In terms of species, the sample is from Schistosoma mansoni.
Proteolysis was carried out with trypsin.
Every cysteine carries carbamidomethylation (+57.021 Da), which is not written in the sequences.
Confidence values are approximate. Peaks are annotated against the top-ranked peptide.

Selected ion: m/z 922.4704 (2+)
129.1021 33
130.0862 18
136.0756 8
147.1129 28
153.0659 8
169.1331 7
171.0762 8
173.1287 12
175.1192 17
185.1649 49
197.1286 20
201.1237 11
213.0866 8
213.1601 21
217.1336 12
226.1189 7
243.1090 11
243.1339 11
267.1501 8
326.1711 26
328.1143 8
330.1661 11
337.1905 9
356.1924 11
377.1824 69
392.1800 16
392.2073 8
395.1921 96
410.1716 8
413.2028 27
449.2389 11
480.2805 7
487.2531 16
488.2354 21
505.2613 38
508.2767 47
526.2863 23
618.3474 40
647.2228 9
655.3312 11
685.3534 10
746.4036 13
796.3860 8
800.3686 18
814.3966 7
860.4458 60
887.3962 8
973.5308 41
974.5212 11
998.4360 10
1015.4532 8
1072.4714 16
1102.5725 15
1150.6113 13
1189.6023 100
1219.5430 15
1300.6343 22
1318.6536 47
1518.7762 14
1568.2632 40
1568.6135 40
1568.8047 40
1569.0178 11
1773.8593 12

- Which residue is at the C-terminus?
  Lysine [K].

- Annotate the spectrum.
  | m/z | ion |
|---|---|
| 129.1021 | y1-H2O |
| 130.0862 | y1-NH3 |
| 147.1129 | y1 |
| 173.1287 | internal-SL-CO |
| 197.1286 | a2 |
| 201.1237 | internal-SL |
| 243.1090 | internal-NQ |
| 243.1339 | internal-LE |
| 326.1711 | b3 |
| 330.1661 | internal-SLE |
| 356.1924 | internal-INQ |
| 395.1921 | b4-H2O |
| 413.2028 | b4 |
| 487.2531 | y4-H2O |
| 488.2354 | y4-NH3 |
| 505.2613 | y4 |
| 508.2767 | b5-H2O |
| 526.2863 | b5 |
| 618.3474 | y5 |
| 655.3312 | b6 |
| 746.4036 | y6 |
| 860.4458 | y7 |
| 973.5308 | y8 |
| 1102.5725 | y9 |
| 1189.6023 | y10 |
| 1300.6343 | y11-H2O |
| 1318.6536 | y11 |
| 1518.7762 | y13 |

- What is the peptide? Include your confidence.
  (pyro)-QITSLESEINQLQTEK
Match confidence: very strong
Lower-ranked matches: nothing close

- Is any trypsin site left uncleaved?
  There are none.

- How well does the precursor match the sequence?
  Calculation gives m/z 922.4678, hence an error of +2.8 ppm.